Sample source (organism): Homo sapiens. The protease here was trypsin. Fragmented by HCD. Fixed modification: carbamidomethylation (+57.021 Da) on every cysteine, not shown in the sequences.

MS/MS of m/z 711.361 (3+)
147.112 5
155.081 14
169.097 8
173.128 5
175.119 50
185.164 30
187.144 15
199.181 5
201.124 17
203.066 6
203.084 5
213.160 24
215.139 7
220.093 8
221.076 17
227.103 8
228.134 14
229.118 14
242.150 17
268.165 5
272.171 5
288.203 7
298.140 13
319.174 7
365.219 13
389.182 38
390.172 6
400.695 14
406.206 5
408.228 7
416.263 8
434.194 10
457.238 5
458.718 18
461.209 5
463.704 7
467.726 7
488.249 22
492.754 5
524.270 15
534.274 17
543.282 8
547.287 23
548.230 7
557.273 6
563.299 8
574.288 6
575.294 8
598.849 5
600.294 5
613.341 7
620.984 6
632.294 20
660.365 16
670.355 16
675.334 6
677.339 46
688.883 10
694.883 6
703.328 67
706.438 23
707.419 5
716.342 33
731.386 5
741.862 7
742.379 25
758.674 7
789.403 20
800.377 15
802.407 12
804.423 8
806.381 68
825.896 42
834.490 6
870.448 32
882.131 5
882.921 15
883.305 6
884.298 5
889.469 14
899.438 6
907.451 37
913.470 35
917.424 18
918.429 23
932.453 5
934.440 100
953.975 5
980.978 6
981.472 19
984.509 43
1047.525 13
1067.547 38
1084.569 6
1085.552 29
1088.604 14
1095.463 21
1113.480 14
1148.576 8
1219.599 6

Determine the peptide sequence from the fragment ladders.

Precursor m/z 711.361, charge 3+, neutral mass 2131.061 Da.

The y ions, taken from the C-terminus, build up from water plus a proton (19.018):
y1 175.119: +156.101 = R
y2 288.203: +113.084 = L/I
y3 416.263: +128.060 = Q
y4 563.299: +147.036 = M(+15.99)
y5 677.339: +114.040 = N
y6 806.381: +129.042 = E
y7 934.440: +128.059 = Q
y8 1047.525: +113.085 = L/I
y9 1148.576: +101.051 = T
y10 1219.599: +71.023 = A
Intact peptide (MH+) less the final y ion: 912.47 = a stretch that the mass alone does not identify

In the b series, reading runs from the N-terminus and begins at a proton (1.007):
b2 169.097: +168.090 = perhaps A + P (order unknown)
b3 298.140: +129.043 = E
b4 461.209: +163.069 = Y
b5 574.288: +113.079 = L/I
b6 703.328: +129.040 = E
b7 800.377: +97.049 = P
b8 913.470: +113.093 = L/I
b9 984.509: +71.039 = A
b10 1085.552: +101.043 = T

These steps get as far as [168.090]EYLEPLATLQENM[Oxidation]QLR, leaving the gaps open. Each L may be isoleucine.

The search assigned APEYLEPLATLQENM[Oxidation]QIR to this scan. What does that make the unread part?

168.090: AP, 168.090 by calculation
The peptide's calculated mass is 2131.062 Da.

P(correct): 98%
Peak labels:
* 175.119 = y1 +R
* 288.203 = y2 +I
* 416.263 = y3 +Q
* 563.299 = y4 +M[Oxidation]
* 677.339 = y5 +N
* 806.381 = y6 +E
* 934.440 = y7 +Q
* 467.726 = y7²⁺
* 1047.525 = y8 +L
* 524.270 = y8²⁺
* 1148.576 = y9 +T
* 1219.599 = y10 +A
* 169.097 = b2 +AP
* 298.140 = b3 +E
* 461.209 = b4 +Y
* 574.288 = b5 +L
* 703.328 = b6 +E
* 800.377 = b7 +P
* 913.470 = b8 +L
* 984.509 = b9 +A
* 1085.552 = b10 +T
* 613.341 = y5-CH4SO
* 870.448 = y7-CH4SO
* 917.424 = y7-NH3
* 458.718 = y7-H2O²⁺
* 1084.569 = y9-CH4SO
* 1067.547 = b10-H2O
* 675.334 = a6
* 632.294 = internal PEYLE